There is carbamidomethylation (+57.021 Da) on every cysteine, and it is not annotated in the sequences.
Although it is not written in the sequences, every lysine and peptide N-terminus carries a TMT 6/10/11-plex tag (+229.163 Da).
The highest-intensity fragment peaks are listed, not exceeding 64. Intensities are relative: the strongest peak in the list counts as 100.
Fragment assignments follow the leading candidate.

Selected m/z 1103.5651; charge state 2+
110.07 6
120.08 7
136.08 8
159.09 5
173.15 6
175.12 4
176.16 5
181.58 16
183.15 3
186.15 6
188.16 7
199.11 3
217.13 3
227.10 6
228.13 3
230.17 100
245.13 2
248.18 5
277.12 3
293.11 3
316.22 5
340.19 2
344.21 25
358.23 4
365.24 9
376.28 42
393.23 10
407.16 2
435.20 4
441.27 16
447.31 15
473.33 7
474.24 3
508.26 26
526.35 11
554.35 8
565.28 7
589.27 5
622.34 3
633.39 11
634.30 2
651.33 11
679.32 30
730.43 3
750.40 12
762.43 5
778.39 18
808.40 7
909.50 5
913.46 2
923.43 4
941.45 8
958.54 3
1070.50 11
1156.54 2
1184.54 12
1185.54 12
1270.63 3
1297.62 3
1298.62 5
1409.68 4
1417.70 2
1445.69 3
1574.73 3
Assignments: 120.08 immonium F | 136.08 immonium Y | 159.09 immonium W | 230.17 intact tag | 365.24 a1 | 376.28 y1 | 393.23 b1 | 407.16 internal YEN | 447.31 y2 | 508.26 b2 | 565.28 b3 | 633.39 y3 | 651.33 a4 | 679.32 b4 | 750.40 a5 | 762.43 y4 | 778.39 b5 | 909.50 y5 | 913.46 a6 | 941.45 b6 | 1070.50 b7 | 1156.54 a8 | 1184.54 b8 | 1185.54 b8 M+1 | 1297.62 b9 | 1298.62 b9 M+1
Potential peptides: {"YDGNVYENLFEWAK": "99%"}
Mods: only the fixed ones
Molecular formula: C98[13C]8H150N20[15N]2O29
Mass error: +0.4 ppm
Backbone bonds with an ion: 13 of 13
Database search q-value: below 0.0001
Order taken from the database: none

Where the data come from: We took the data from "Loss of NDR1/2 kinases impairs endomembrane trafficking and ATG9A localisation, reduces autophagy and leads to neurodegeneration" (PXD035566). Sample organism: Mus musculus. The sample: strain: C57BL/6J background; material: hippocampus; time: postnatal day 20; extract: total proteome (phospho-enrichment flow-through), high-pH reversed-phase fraction; tmt mix: 5 control and 5 Ndr1/2 double knockout hippocampi; fraction: high-pH fraction 4. Protein digestion was performed with trypsin. MS instrument: Orbitrap Eclipse | fragmentation: HCD.